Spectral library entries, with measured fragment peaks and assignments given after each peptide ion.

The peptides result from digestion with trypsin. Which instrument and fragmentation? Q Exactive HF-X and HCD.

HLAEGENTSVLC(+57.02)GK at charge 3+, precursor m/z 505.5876
{104.055, 11}
{110.073, 11} (imm. H)
{120.083, 13}
{129.104, 18} (y1-H2O+)
{130.088, 8} (y1-NH3+)
{136.078, 26}
{143.120, 13}
{147.115, 18} (y1+)
{159.079, 7}
{172.074, 8}
{175.093, 12}
{185.167, 14}
{187.074, 8}
{191.088, 10}
{191.120, 10}
{200.142, 6}
{203.088, 7}
{204.137, 13} (y2+)
{219.083, 6}
{223.159, 8} (a2+)
{229.121, 19}
{232.143, 10}
{246.187, 6}
{251.153, 14} (b2+)
{262.143, 8}
{305.186, 7}
{318.114, 8}
{335.141, 7}
{361.188, 9}
{364.170, 16} (y3+)
{385.094, 6}
{409.214, 13}
{427.063, 87}
{445.074, 60}
{463.086, 9}
{473.235, 9}
{474.278, 12}
{477.250, 18}
{487.069, 6}
{508.259, 7} (b5+)
{518.285, 8}
{524.241, 11}
{548.290, 14}
{576.325, 11} (y5+)
{605.318, 6}
{620.815, 20}
{637.303, 10} (b6+)
{659.326, 9}
{663.359, 14} (y6+)
{664.353, 6}
{676.351, 18}
{710.308, 32}
{743.382, 7}
{751.359, 7}
{781.346, 25}
{791.384, 13}
{793.386, 7}
{795.390, 6}
{796.392, 11}
{807.375, 12}
{878.379, 12}
{879.360, 10}
{896.375, 100}
{906.420, 9}
Reliability: 0.99

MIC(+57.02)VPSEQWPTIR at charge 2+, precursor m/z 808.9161
{101.073, 3} (imm. Q)
{104.055, 7} (imm. M)
{110.073, 10}
{120.082, 4}
{123.727, 4}
{129.104, 4}
{133.045, 14} (imm. C(cam))
{136.077, 5}
{140.072, 3}
{147.115, 3}
{172.118, 4}
{175.121, 6} (y1+)
{185.095, 4} (internal PS)
{185.167, 3}
{199.183, 4}
{201.126, 3}
{214.158, 3}
{217.140, 23} (a2+)
{232.114, 16} (internal C(+57.02)V-CO)
{242.153, 3}
{245.135, 15} (b2+)
{260.110, 7} (internal C(+57.02)V)
{272.127, 10}
{284.202, 4}
{300.932, 4}
{314.157, 23}
{315.165, 3}
{377.172, 3} (a3+)
{385.232, 3}
{401.190, 3}
{405.168, 50} (b3+)
{413.228, 11}
{476.242, 3} (a4+)
{486.310, 11} (y4+)
{504.237, 3} (b4+)
{554.247, 4}
{557.295, 13} (y9++)
{628.276, 3}
{672.395, 4} (y5+)
{711.826, 5}
{729.345, 3}
{776.461, 2}
{780.490, 3}
{791.464, 3}
{799.405, 4}
{800.437, 6}
{855.399, 4}
{856.381, 3}
{911.488, 3} (y7-H2O+)
{912.501, 4}
{913.499, 5}
{970.425, 5}
{1016.531, 4} (y8+)
{1060.464, 4}
{1098.593, 3}
{1099.605, 5}
{1100.606, 5}
{1107.493, 3}
{1113.583, 100} (y9+)
{1212.658, 9} (y10+)
{1231.544, 3}
{1372.690, 9} (y11+)
{1374.642, 3}
{1422.665, 3}
Reliability: 0.90

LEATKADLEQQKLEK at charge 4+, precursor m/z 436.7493
{101.073, 10} (imm. Q)
{102.057, 27} (imm. E)
{110.073, 11}
{129.104, 60} (y1-H2O+)
{130.088, 17} (y1-NH3+)
{136.078, 10}
{147.115, 25} (y1+)
{157.136, 9}
{158.094, 7}
{173.095, 9}
{175.121, 25}
{182.095, 6}
{185.132, 7}
{189.089, 6}
{201.126, 7}
{209.107, 7}
{215.142, 36} (a2+)
{243.137, 15} (b2+)
{251.149, 7}
{253.169, 8}
{264.646, 7}
{270.197, 8}
{298.186, 9}
{298.688, 10}
{307.191, 14}
{322.196, 7}
{324.150, 9}
{333.157, 11}
{338.187, 13}
{378.722, 6} (y6-NH3++)
{389.246, 7} (y3+)
{399.240, 9}
{406.725, 11}
{424.223, 8}
{430.227, 25}
{449.221, 43}
{466.247, 13}
{477.607, 6} (y12+++)
{500.290, 24}
{501.289, 34} (y13+++)
{508.302, 9} (y8++)
{517.343, 7} (y4+)
{528.285, 100}
{538.298, 25}
{544.300, 8} (y14+++)
{559.331, 6}
{560.255, 17}
{577.280, 12}
{578.276, 29}
{597.297, 10}
{598.295, 12}
{601.334, 15} (y10++)
{613.382, 11}
{641.371, 22}
{642.372, 23}
{645.406, 7} (y5+)
{647.292, 13}
{664.311, 16}
{665.297, 39}
{689.357, 12}
{711.388, 10}
{744.413, 7}
{760.398, 9}
{773.463, 7} (y6+)
Reliability: 0.99

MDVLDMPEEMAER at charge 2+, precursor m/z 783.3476
{104.055, 11} (imm. M)
{120.083, 31}
{129.104, 9}
{133.088, 8}
{136.077, 6}
{147.115, 6}
{159.079, 4}
{175.121, 13} (y1+)
{180.104, 5}
{185.167, 6} (internal VL-CO)
{201.071, 4}
{213.162, 5} (internal VL)
{215.106, 6} (internal DV)
{215.142, 4}
{217.104, 5}
{219.083, 8} (a2+)
{235.111, 15}
{247.078, 68} (b2+)
{260.200, 9}
{261.129, 6}
{263.106, 49}
{318.156, 6} (a3+)
{328.191, 18} (internal DVL)
{334.144, 17}
{346.147, 60} (b3+)
{384.164, 4}
{385.146, 4}
{389.244, 6}
{403.164, 7}
{421.176, 4}
{443.220, 7} (internal DVLD)
{459.235, 5} (b4+)
{460.284, 9}
{461.174, 7} (internal EEMA)
{493.150, 4}
{506.245, 6} (y4+)
{531.322, 13}
{532.211, 4}
{574.262, 14} (b5+)
{592.213, 4}
{635.290, 7} (y5+)
{644.409, 7}
{745.455, 25}
{773.881, 4}
{774.396, 4}
{846.448, 4}
{851.407, 4}
{858.543, 7}
{861.388, 100} (y7+)
{883.469, 4}
{915.564, 30}
{917.485, 6}
{950.475, 4}
{992.429, 40} (y8+)
{1016.613, 32}
{1081.513, 4}
{1107.458, 55} (y9+)
{1145.656, 12}
{1209.580, 5}
{1220.545, 27} (y10+)
{1232.691, 15}
{1303.727, 7}
{1306.678, 5}
{1319.624, 4} (y11+)
Reliability: 0.99